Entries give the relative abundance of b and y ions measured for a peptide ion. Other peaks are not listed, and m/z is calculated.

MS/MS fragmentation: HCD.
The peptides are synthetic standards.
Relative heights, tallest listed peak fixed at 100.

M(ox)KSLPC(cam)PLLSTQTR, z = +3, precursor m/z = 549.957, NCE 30
(175.1190, 18)[y(1)] (276.1376, 4)[b(2)] (276.1666, 4)[y(2)] (363.1697, 2)[b(3)]
(367.1722, 18)[b(6)++] (404.2252, 6)[y(3)] (415.6986, 16)[b(7)++] (458.2665, 26)[y(8)++]
(472.2406, 12)[b(8)++] (476.2537, 16)[b(4)] (505.2729, 20)[y(4)] (528.7827, 2)[b(9)++]
(538.2819, 5)[y(9)++] (573.3065, 11)[b(5)] (592.3049, 100)[y(5)] (686.8518, 4)[b(12)++]
(686.8663, 4)[y(12)++] (705.3890, 96)[y(6)] (733.3372, 51)[b(6)] (737.3756, 2)[b(13)++]
(818.4730, 16)[y(7)] (915.5258, 47)[y(8)] (943.4740, 13)[b(8)]

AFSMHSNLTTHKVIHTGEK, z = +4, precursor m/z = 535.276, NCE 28
(147.1128, 7)[y(1)] (219.1128, 12)[b(2)] (286.1454, 1)[y(5)++] (306.1448, 1)[b(3)]
(333.1768, 2)[y(3)] (350.2014, 1)[y(9)+++] (383.8840, 1)[y(10)+++] (417.5666, 1)[y(11)+++]
(434.2245, 6)[y(4)] (456.2691, 3)[y(8)++] (522.2863, 5)[y(14)+++] (524.7985, 9)[y(9)++]
(567.9725, 36)[y(15)+++] (571.2834, 5)[y(5)] (575.3224, 5)[y(10)++] (611.6527, 10)[y(16)+++]
(625.8462, 7)[y(11)++] (640.6634, 100)[y(17)+++] (661.2762, 1)[b(6)] (664.6634, 3)[b(18)+++]
(678.3299, 4)[b(12)++] (682.3882, 3)[y(12)++] (684.3675, 13)[y(6)] (689.6862, 34)[y(18)+++]
(739.4097, 1)[y(13)++] (775.3192, 3)[b(7)] (782.9257, 16)[y(14)++] (783.4359, 19)[y(7)]
(851.4552, 10)[y(15)++] (888.4033, 1)[b(8)] (911.5309, 5)[y(8)]

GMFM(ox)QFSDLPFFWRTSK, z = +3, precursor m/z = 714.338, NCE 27
(147.1128, 10)[y(1)] (189.0692, 18)[b(2)] (335.1925, 4)[y(3)] (336.1376, 29)[b(3)]
(412.7243, 9)[y(6)++] (483.1730, 9)[b(4)] (486.2585, 5)[y(7)++] (491.2936, 6)[y(4)]
(534.7849, 60)[y(8)++] (591.3269, 40)[y(9)++] (611.2316, 8)[b(5)] (648.8404, 11)[y(10)++]
(677.3729, 21)[y(5)] (692.3564, 44)[y(11)++] (765.8906, 84)[y(12)++] (824.4413, 18)[y(6)]
(829.9199, 100)[y(13)++] (903.4376, 72)[y(14)++] (960.3590, 4)[b(8)] (971.5098, 13)[y(7)]
(976.9718, 71)[y(15)++] (1068.5625, 47)[y(8)] (1181.6466, 10)[y(9)] (1296.6736, 4)[y(10)]
(1383.7056, 6)[y(11)]

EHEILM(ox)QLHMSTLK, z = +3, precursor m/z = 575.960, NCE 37
(147.1128, 100)[y(1)] (260.1969, 9)[y(2)] (267.1088, 65)[b(2)] (358.6916, 16)[y(6)++]
(396.1514, 42)[b(3)] (448.2766, 23)[y(4)] (509.2354, 8)[b(4)] (552.7806, 5)[y(9)++]
(579.3171, 36)[y(5)] (622.3195, 17)[b(5)] (716.3760, 41)[y(6)] (769.3549, 7)[b(6)]
(829.4600, 16)[y(7)]

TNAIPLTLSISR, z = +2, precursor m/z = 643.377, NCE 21
(175.1190, 1)[y(1)] (216.0979, 7)[b(2)] (262.1510, 1)[y(2)] (287.1350, 40)[b(3)]
(375.2350, 1)[y(3)] (400.2191, 36)[b(4)] (443.7715, 4)[y(8)++] (462.2671, 1)[y(4)]
(497.2718, 1)[b(5)] (500.3135, 2)[y(9)++] (575.3511, 1)[y(5)] (592.8535, 1)[y(11)++]
(610.3559, 1)[b(6)] (676.3988, 2)[y(6)] (711.4036, 1)[b(7)] (789.4828, 1)[y(7)]
(824.4876, 1)[b(8)] (886.5356, 100)[y(8)] (911.5197, 1)[b(9)] (999.6197, 4)[y(9)]
(1070.6569, 4)[y(10)] (1111.6357, 1)[b(11)]